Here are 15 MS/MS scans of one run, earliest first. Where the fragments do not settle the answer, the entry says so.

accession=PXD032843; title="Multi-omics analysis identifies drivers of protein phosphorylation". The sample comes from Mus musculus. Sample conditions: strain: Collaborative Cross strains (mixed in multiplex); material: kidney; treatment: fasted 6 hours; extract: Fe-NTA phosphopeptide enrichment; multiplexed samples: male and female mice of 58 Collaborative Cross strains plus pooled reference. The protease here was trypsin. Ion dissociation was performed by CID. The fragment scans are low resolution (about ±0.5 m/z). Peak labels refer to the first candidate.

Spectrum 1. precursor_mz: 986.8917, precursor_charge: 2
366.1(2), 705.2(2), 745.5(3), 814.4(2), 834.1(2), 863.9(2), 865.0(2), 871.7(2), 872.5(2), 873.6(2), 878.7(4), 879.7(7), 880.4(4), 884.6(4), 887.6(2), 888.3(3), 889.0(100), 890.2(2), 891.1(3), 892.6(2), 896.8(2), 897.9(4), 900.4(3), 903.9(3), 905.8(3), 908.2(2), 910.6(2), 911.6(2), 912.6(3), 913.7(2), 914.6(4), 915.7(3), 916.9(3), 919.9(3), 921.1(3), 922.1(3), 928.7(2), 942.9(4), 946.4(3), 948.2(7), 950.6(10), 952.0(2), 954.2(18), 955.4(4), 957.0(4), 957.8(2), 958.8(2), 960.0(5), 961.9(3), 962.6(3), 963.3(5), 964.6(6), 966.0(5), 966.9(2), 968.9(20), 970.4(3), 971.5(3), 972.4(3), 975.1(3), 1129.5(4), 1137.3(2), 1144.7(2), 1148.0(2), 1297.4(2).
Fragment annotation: y9 963.3, y9-17 946.4, b4-98 745.5, b5-98 912.6, b5-98 13C 913.7
Top hit: [+304.2071]-ELES[+79.9663]S[+79.9663]EEGGSAEER [0.85]

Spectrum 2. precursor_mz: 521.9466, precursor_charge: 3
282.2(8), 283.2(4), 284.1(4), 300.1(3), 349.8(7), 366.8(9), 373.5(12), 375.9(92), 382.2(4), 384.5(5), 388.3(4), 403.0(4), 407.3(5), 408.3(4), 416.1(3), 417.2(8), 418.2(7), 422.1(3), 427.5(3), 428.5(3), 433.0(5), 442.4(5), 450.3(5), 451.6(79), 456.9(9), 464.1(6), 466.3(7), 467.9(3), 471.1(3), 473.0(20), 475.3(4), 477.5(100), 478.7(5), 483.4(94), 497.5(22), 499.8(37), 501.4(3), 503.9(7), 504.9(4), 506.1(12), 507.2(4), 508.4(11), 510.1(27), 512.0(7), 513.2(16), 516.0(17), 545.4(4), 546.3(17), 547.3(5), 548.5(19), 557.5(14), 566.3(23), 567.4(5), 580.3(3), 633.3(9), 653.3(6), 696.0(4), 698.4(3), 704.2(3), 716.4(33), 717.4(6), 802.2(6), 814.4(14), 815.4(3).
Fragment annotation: y2 566.3, y3 653.3, y4^2 375.9, y5^2 466.3, y6^2 510.1, b2 475.3, b3 546.3, b4 633.3, b5 814.4, b7^2 499.8, b8^2 557.5, y4-18^2 366.8, y5-98^2 417.2, b5-98 716.4, b8-98^2 508.4, precursor-18^3 516.0, b3 13C 547.3, y2 13C 567.4, b5-98 13C 717.4, b5 13C 815.4
Top hit: [+304.2071]-LGAST[+79.9663]PSDK[+304.2071] [0.95]
Protein: BMP-2-inducible protein kinase (Bmp2k, Q91Z96)
Protein positions: 640-648

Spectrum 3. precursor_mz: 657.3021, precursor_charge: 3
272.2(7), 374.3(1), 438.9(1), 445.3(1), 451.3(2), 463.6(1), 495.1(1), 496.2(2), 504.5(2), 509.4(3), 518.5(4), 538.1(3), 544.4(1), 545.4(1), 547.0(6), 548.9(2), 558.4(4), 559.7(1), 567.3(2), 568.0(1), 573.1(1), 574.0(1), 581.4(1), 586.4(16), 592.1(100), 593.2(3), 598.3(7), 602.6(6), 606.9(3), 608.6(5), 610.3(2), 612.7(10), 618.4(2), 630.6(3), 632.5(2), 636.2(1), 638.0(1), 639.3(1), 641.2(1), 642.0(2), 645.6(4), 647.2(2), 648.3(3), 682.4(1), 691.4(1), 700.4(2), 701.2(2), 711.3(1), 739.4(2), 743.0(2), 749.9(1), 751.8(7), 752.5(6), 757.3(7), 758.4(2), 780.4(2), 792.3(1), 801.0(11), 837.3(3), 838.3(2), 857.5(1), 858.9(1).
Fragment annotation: y2 272.2, y7 837.3, y10^2 586.4, b5-98 700.4, b8-98^2 518.5, b13-98^2 801.0, y7 13C 838.3
Top hit: [+304.2071]-S[+79.9663]APASPTHPGLMS[+79.9663]PR [0.85]; alternatively [+304.2071]-SAPAS[+79.9663]PTHPGLMS[+79.9663]PR [0.05]
Protein: Forkhead box protein K1 (Foxk1, P42128)
Protein positions: 402-416

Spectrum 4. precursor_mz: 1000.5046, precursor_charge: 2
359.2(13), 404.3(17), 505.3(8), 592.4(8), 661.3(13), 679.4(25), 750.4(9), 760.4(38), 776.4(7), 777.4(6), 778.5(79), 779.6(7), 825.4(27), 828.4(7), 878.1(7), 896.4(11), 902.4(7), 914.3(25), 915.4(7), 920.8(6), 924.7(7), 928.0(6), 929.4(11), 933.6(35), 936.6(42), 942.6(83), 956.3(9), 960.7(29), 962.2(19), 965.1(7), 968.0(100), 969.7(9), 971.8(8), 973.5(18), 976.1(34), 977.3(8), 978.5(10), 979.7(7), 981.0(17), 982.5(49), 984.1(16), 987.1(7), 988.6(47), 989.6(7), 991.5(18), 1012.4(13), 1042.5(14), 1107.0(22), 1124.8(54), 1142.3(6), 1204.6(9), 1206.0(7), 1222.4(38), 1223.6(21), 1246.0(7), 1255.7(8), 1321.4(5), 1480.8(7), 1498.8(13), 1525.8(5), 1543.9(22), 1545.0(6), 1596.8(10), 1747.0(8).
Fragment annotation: y3 359.2, y8 828.4, y10 1012.4, y12 1222.4, y16 1596.8, b1 404.3, b2 505.3, b3 592.4, b4 679.4, b5 778.5, b7 988.6, y10-98 914.3, y12-18 1204.6, y16-98 1498.8, b4-18 661.3, b5-18 760.4, b14-98 1543.9, a5 750.4, a7 960.7, precursor-18^2 991.5, b5 13C 779.6, b7 13C 989.6, b14-98 13C 1545.0
Top hit: [+304.2071]-VTSSVPLPSGGTSS[+79.9663]PSR [0.70]; alternatively [+304.2071]-VTSSVPLPSGGTS[+79.9663]SPSR [0.15]; alternatively [+304.2071]-VTSSVPLPSGGT[+79.9663]SSPSR [0.05]; alternatively [+304.2071]-VTSSVPLPS[+79.9663]GGTSSPSR [0.05]
Protein: Sorting nexin-17 (Snx17, Q8BVL3)
Protein positions: 323-339

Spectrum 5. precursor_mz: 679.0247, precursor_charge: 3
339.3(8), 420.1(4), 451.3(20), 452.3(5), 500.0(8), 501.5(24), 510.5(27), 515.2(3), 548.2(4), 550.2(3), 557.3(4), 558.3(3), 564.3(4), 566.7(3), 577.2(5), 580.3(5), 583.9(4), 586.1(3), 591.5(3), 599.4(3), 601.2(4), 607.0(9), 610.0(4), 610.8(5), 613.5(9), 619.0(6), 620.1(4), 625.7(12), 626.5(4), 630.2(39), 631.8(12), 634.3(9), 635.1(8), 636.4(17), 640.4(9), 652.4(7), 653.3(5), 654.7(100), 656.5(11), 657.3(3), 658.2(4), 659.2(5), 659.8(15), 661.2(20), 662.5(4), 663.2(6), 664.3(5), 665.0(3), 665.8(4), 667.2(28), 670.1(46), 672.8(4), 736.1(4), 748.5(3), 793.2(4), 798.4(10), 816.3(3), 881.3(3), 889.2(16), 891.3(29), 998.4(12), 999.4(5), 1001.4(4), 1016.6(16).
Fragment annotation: y1 451.3, y3^2 339.3, y7^2 510.5, y10^2 659.8, b3 550.2, b5 816.3, b7 1016.6, y7-18^2 501.5, b5-18 798.4, b7-18 998.4, y1 13C 452.3, b7-18 13C 999.4
Top hit: [+304.2071]-SSAS[+79.9663]VSLPSGTPEK[+304.2071] [0.40]; alternatively [+304.2071]-SS[+79.9663]ASVSLPSGTPEK[+304.2071] [0.35]; alternatively [+304.2071]-S[+79.9663]SASVSLPSGTPEK[+304.2071] [0.10]; alternatively [+304.2071]-SSASVS[+79.9663]LPSGTPEK[+304.2071] [0.10]
Protein: Uncharacterized protein (Q99PL9)
Protein positions: 15-28

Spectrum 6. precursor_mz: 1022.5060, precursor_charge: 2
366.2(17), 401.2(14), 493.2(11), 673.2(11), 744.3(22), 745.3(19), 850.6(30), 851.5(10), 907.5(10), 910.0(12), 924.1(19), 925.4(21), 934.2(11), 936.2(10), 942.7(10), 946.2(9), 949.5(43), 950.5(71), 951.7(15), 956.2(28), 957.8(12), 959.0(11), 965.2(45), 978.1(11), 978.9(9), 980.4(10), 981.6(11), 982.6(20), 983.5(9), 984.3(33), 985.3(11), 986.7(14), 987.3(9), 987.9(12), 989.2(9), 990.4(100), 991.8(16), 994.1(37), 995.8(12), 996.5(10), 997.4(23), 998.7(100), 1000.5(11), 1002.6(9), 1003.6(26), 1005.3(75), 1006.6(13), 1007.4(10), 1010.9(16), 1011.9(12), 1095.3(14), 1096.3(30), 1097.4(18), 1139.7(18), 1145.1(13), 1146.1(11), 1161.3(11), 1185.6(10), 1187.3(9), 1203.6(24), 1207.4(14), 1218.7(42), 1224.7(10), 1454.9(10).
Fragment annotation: y7 744.3, y9 998.7, y10 1095.3, y13 1454.9, b2 493.2, b5 850.6, b6 949.5, y9-18 980.4, y10-98 997.4, b5 13C 851.5
Top hit: [+304.2071]-STPFIVPSS[+79.9663]PTEQGGR [0.75]; alternatively [+304.2071]-STPFIVPS[+79.9663]SPTEQGGR [0.10]

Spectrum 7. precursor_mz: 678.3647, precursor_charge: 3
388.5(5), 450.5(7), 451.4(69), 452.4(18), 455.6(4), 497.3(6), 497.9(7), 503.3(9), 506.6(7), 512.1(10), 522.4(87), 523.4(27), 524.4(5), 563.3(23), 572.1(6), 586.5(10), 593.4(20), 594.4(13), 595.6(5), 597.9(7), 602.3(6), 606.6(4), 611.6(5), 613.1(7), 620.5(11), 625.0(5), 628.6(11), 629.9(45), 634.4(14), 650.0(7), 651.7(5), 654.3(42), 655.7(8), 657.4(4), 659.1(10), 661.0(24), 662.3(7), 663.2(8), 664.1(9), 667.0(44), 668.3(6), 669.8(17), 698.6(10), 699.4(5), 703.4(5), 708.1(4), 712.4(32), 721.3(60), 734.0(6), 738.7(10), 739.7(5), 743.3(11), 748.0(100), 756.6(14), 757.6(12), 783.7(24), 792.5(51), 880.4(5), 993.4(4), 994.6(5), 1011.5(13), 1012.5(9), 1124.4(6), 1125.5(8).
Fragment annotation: y1 451.4, y2 522.4, y3 593.4, y7^2 512.1, b6 1011.5, b8^2 620.5, b10^2 721.3, b11^2 756.6, y4-18 662.3, b3-98 602.3, b4-98 699.4, b5-18 880.4, b9-98^2 628.6, b12-98^2 743.3, y1 13C 452.4, y2 13C 523.4, b6 13C 1012.5
Top hit: [+304.2071]-DLS[+79.9663]PTLLDNSAAK[+304.2071] [0.95]
Protein: CTTNBP2 N-terminal-like protein (Cttnbp2nl, Q99LJ0)
Protein positions: 486-498

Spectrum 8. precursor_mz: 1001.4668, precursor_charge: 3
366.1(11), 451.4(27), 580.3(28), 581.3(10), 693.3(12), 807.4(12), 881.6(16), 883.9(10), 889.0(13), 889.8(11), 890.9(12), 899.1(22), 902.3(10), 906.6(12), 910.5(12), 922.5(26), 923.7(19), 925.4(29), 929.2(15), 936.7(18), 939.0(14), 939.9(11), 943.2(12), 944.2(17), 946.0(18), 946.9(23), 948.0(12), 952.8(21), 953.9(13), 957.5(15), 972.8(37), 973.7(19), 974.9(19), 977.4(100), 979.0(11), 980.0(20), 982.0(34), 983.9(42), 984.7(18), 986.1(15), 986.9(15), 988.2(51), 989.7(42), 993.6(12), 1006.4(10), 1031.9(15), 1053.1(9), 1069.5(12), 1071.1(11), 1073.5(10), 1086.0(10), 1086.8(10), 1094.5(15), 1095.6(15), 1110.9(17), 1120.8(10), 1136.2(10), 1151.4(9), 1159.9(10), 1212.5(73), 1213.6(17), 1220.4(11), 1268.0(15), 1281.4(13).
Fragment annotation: y1 451.4, y2 580.3, y3 693.3, y4 807.4, y5 922.5, y6 993.6, y7 1094.5, y13^2 902.3, b18^2 1212.5, b13-18^2 946.0, y15^2 or b15-18^2 1031.9, y2 13C 581.3
Top hit: [+304.2071]-YAWTDEEEDANS[+79.9663]LTADNLEK[+304.2071] [0.50]; alternatively [+304.2071]-YAWT[+79.9663]DEEEDANSLTADNLEK[+304.2071] [0.25]; alternatively [+304.2071]-Y[+79.9663]AWTDEEEDANSLTADNLEK[+304.2071] [0.10]; alternatively [+304.2071]-YAWTDEEEDANSLT[+79.9663]ADNLEK[+304.2071] [0.05]
Protein: Centrosomal protein of 131 kDa (Cep131, Q62036)
Protein positions: 470-489

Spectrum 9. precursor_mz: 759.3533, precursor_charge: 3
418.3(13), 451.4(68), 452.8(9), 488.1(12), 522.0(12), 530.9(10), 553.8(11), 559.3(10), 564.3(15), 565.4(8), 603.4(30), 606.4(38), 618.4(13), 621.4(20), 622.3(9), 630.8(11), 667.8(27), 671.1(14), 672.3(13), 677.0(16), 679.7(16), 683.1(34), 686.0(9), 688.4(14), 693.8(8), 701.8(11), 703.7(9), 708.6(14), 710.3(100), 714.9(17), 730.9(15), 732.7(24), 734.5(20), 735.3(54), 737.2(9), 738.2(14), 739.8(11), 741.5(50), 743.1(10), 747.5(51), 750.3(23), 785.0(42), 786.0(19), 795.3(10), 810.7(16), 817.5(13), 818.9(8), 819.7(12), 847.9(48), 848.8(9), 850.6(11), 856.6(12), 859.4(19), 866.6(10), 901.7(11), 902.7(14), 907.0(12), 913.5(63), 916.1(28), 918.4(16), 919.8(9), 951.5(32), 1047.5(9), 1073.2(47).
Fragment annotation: y5 559.3, y6 688.4, y7 817.5, y8 918.4, y9 1047.5, b1 418.3, b3 618.4, b13^2 859.4, b14^2 916.1, b15^2 951.5, b17^2 1073.2, b9-18^2 606.4, b10-98^2 630.8, b13-98^2 810.7, b15-98^2 902.7
Top hit: [+304.2071]-ITVNGDS[+79.9663]SAETEELANEI [0.50]; alternatively [+304.2071]-ITVNGDSS[+79.9663]AETEELANEI [0.35]
Protein: N-alpha-acetyltransferase 15, NatA auxiliary subunit (Naa15, Q80UM3)
Protein positions: 848-865

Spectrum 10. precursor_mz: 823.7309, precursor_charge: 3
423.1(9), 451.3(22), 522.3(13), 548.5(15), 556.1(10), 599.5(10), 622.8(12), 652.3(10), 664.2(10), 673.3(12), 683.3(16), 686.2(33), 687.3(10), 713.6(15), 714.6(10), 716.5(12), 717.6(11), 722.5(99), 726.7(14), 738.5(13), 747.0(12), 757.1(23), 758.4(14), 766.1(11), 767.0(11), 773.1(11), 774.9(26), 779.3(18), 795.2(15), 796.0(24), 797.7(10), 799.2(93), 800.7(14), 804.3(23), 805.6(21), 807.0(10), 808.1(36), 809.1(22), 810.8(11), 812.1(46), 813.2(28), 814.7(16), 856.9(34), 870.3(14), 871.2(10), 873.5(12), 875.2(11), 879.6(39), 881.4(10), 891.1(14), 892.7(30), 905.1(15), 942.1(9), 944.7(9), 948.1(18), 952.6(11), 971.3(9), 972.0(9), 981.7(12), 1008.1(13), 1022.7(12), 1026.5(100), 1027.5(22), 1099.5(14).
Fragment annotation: y6 686.2, y7 757.1, y8 870.3, y13^2 722.5, y14^2 796.0, b5 879.6, b6 1026.5, b9^2 683.3, b12^2 856.9, b13^2 892.7, b16^2 1008.1, y6 13C 687.3, b6 13C 1027.5
Top hit: [+304.2071]-ATC[+57.0215]ELFPNQSFLASGSS[+79.9663]IR [0.55]; alternatively [+304.2071]-ATC[+57.0215]ELFPNQSFLASGS[+79.9663]SIR [0.30]; alternatively [+304.2071]-ATC[+57.0215]ELFPNQSFLAS[+79.9663]GSSIR [0.15]
Protein: Septin-10 (Septin10, Q8C650)
Protein positions: 398-416

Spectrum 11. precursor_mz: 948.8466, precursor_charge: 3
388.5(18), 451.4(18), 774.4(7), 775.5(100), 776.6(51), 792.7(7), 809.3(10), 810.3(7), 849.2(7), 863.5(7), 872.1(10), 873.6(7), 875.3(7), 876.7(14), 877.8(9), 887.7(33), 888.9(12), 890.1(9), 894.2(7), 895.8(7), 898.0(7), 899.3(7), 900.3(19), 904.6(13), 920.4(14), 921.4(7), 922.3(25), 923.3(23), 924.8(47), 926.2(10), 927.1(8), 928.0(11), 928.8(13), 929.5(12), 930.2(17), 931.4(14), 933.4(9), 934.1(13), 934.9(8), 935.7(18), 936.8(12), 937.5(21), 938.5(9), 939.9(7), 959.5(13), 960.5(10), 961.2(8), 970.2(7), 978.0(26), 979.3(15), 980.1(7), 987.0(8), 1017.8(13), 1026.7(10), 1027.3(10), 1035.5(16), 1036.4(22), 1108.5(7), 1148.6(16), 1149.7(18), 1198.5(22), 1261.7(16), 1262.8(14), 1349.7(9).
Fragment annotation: y1 451.4, y4 775.5, y6 959.5, y12^2 792.7, y13^2 849.2, b9 1261.7, b16-98^2 930.2, b17-98^2 987.0, b17-18^2 1026.7, b7 or b17^2 1035.5, y4 13C 776.6, y6 13C 960.5, b9 13C 1262.8
Top hit: [+304.2071]-IQDTGDTILSS[+79.9663]PSSVALPQVK[+304.2071] [0.50]; alternatively [+304.2071]-IQDTGDTILSSPSS[+79.9663]VALPQVK[+304.2071] [0.20]; alternatively [+304.2071]-IQDTGDTILSSPS[+79.9663]SVALPQVK[+304.2071] [0.10]; alternatively [+304.2071]-IQDTGDTILS[+79.9663]SPSSVALPQVK[+304.2071] [0.05]
Protein: Glucocorticoid receptor (Nr3c1, P06537)
Protein positions: 274-294

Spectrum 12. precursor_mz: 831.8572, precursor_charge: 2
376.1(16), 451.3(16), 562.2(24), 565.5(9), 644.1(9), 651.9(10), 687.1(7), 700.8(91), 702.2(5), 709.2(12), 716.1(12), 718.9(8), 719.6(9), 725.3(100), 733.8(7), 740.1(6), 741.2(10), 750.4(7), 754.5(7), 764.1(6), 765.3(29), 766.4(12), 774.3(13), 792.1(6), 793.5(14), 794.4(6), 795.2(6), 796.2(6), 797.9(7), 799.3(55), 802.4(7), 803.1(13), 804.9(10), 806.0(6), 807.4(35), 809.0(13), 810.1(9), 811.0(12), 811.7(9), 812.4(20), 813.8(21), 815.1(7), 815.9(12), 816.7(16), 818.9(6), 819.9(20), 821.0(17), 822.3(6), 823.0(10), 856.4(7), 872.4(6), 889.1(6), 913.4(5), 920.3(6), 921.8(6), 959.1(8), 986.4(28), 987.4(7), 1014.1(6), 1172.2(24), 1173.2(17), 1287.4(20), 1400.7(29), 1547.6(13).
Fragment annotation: y3 376.1, b5 986.4, b8 1287.4, b9 1400.7, b10 1547.6, b4-17 822.3, b10-98^2 725.3, precursor-18^2 823.0
Top hit: [+304.2071]-GFS[+79.9663]YFGEDLM[+15.9949]P [0.85]
Protein: Protein kinase C epsilon type (Prkce, P16054)
Protein positions: 727-737

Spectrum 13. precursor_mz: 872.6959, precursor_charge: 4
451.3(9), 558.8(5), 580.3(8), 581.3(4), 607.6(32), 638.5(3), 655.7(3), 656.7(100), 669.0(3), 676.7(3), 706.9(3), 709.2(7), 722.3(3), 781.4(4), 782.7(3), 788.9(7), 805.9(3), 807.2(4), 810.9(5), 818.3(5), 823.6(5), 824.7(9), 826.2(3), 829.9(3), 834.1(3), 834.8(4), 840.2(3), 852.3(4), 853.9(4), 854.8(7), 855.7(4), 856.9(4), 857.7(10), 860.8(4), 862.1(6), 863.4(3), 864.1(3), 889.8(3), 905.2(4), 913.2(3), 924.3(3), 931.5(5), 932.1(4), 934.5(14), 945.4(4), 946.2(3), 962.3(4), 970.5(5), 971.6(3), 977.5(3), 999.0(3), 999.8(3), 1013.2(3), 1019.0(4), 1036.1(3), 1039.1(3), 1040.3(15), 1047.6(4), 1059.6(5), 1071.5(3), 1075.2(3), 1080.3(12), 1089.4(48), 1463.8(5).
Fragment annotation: y1 451.3, y12^2 810.9, b6 931.5, b7 1059.6, b11 1463.8, b15^2 934.5, b18^2 1089.4, y8-98^2 558.8, b13-18^2 824.7, b18-18^2 1080.3, y8^2 or y9-98^2 607.6, y9^2 or y10-98^2 656.7
Top hit: [+304.2071]-EAEALLQSM[+15.9949]GLTTDSPIVPPPMS[+79.9663]PSSK[+304.2071] [0.90]
Protein: Cytoplasmic dynein 1 intermediate chain 2 (Dync1i2, O88487)
Protein positions: 59-85

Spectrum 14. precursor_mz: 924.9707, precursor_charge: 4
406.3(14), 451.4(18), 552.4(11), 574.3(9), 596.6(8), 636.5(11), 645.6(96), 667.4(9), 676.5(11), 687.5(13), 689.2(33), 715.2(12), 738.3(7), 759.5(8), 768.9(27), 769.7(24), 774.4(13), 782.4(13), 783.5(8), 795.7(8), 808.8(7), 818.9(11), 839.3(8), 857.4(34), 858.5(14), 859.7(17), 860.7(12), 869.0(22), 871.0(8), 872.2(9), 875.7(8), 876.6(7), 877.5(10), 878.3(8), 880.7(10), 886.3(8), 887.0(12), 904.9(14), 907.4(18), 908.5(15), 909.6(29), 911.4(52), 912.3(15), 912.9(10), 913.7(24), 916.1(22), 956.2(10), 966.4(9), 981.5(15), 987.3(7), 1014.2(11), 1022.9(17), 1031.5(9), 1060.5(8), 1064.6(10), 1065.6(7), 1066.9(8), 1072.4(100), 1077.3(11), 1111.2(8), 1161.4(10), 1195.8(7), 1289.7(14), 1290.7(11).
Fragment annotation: y1 451.4, y2 552.4, y3 667.4, y4 782.4, y5 911.4, y9 1289.7, y9^2 645.6, y11^2 768.9, y13^2 869.0, y17^2 1111.2, b1 406.3, b3 574.3, b4 687.5, b5 774.4, b16^2 1031.5, b18^2 1161.4, b6-98 857.4, b14-18^2 907.4, b19-18^2 1195.8, y10^2 or b10^2 689.2, y4 13C 783.5, b6-98 13C 858.5, y5 13C 912.3, y9 13C 1290.7
Top hit: [+304.2071]-TPALST[+79.9663]PPLDVQNLETVC[+57.0215]SPPAIEDDTK[+304.2071] [0.40]; alternatively [+304.2071]-TPALSTPPLDVQNLET[+79.9663]VC[+57.0215]SPPAIEDDTK[+304.2071] [0.35]; alternatively [+304.2071]-TPALSTPPLDVQNLETVC[+57.0215]S[+79.9663]PPAIEDDTK[+304.2071] [0.20]
Protein: Serine/threonine-protein kinase 11-interacting protein (Stk11ip, Q3TAA7)
Protein positions: 451-478

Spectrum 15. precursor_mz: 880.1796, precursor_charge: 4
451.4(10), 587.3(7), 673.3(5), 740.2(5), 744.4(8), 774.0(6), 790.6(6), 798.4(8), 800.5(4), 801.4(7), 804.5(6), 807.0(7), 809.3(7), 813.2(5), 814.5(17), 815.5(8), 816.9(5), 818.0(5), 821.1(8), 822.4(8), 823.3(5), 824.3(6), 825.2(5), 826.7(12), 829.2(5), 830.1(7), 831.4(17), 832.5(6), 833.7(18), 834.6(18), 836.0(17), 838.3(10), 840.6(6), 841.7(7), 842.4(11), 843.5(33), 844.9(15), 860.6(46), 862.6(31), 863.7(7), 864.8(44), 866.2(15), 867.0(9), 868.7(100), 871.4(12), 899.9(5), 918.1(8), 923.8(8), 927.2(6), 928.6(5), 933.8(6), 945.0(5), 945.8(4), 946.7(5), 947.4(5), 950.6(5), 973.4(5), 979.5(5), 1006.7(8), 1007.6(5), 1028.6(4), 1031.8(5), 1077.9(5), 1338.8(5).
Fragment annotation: y5 587.3, y7 814.5, y9 1028.6, b4 673.3, b5 744.4, b6 843.5, y15-98^2 844.9, y7 13C 815.5
Top hit: [+304.2071]-TVPAAVPGIC[+57.0215]FLSGGM[+15.9949]S[+79.9663]EEDATLNLNAINR [0.65]; alternatively [+304.2071]-TVPAAVPGIC[+57.0215]FLS[+79.9663]GGM[+15.9949]SEEDATLNLNAINR [0.15]; alternatively [+304.2071]-TVPAAVPGIC[+57.0215]FLSGGM[+15.9949]SEEDAT[+79.9663]LNLNAINR [0.10]
Protein: Fructose-bisphosphate aldolase B (Aldob, Q91Y97)
Protein positions: 260-289